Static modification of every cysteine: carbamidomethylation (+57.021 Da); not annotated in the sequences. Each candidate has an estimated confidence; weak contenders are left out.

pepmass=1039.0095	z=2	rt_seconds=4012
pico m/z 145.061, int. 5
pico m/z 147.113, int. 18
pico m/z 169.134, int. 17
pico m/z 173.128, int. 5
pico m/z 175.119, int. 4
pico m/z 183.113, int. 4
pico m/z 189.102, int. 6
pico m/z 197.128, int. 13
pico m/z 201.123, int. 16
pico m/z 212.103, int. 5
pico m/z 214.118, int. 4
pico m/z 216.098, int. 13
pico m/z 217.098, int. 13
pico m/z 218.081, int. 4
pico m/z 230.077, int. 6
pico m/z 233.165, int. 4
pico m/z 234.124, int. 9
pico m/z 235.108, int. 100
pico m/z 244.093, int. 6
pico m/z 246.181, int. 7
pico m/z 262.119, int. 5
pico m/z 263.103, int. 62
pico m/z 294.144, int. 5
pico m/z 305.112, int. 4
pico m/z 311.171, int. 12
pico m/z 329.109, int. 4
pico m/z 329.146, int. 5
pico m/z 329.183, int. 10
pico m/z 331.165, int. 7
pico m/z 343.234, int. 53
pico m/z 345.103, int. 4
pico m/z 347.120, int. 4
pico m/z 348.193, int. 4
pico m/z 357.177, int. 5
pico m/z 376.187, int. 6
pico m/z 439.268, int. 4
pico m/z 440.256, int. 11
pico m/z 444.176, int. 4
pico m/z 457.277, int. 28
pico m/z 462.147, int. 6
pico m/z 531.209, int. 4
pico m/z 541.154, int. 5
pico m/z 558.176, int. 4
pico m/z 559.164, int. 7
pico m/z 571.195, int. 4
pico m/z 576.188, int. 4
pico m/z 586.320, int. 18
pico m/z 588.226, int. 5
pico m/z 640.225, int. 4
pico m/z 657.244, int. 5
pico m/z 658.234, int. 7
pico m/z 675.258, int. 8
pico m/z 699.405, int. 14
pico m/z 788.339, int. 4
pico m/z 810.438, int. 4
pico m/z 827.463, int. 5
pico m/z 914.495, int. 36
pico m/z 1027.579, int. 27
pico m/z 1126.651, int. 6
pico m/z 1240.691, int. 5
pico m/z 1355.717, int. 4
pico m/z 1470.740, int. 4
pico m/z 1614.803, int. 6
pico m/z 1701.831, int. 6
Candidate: N[Deamidated]FLSGSDDNVISQIENPVK
How sure: almost certain, 98%
Could also be: nothing close
Modified residues: deamidation on N1; Chemical formula: C89H141N23O34; Precursor error: +1.6 ppm
Ion assignments: {"internal-SG": 145.061, "y1": 147.113, "internal-PV-CO": 169.134, "internal-LS-CO": 173.128, "internal-LS-H2O": 183.113, "internal-PV": 197.128, "internal-LS": 201.123, "internal-NP": 212.103, "internal-NV": 214.118, "internal-SQ": 216.098, "internal-DN": 230.077, "a2": 235.108, "internal-EN": 244.093, "y2": 246.181, "b2": 263.103, "internal-NPV": 311.171, "internal-DNV": 329.146, "internal-ISQ": 329.183, "y3": 343.234, "internal-DDN": 345.103, "internal-SGSD": 347.120, "a3": 348.193, "internal-IEN": 357.177, "b3": 376.187, "y4-H2O": 439.268, "internal-DDNV": 444.176, "y4": 457.277, "y5": 586.320, "y6": 699.405, "y7-NH3": 810.438, "y7": 827.463, "y8": 914.495, "y9": 1027.579, "y10": 1126.651, "y11": 1240.691, "y12": 1355.717, "y13": 1470.740, "y15": 1614.803, "y16": 1701.831}

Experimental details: Digestion: trypsin. Tandem mass spectra were obtained by HCD.